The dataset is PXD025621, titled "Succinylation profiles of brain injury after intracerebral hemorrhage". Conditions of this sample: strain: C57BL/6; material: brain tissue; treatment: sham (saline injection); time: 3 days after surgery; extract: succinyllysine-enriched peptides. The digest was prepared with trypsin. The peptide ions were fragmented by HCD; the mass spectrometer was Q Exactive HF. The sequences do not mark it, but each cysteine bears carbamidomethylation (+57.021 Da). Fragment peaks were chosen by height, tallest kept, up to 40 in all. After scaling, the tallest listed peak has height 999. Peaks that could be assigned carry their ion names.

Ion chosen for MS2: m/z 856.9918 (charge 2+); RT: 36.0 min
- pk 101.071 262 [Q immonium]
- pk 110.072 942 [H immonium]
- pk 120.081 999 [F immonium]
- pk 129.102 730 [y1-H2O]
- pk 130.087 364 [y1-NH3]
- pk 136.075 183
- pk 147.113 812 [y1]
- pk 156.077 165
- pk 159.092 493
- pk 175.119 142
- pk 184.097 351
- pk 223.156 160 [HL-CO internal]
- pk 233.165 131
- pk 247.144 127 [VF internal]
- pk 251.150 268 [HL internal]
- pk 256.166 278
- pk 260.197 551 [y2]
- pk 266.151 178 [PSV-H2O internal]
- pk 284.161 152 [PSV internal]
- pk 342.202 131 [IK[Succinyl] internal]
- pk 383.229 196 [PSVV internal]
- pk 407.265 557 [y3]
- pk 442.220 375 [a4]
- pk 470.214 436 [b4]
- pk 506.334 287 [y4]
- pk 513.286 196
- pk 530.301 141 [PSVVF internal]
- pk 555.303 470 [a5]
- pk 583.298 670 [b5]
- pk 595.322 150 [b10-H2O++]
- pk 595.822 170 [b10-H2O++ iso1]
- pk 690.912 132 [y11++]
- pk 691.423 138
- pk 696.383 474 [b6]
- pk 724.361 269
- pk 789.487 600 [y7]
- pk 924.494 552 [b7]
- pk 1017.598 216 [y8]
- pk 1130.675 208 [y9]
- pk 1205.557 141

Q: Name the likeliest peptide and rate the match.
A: FGQHLIK[Succinyl]PSVVFLK
Certainty: very strong
Alternative assignments: none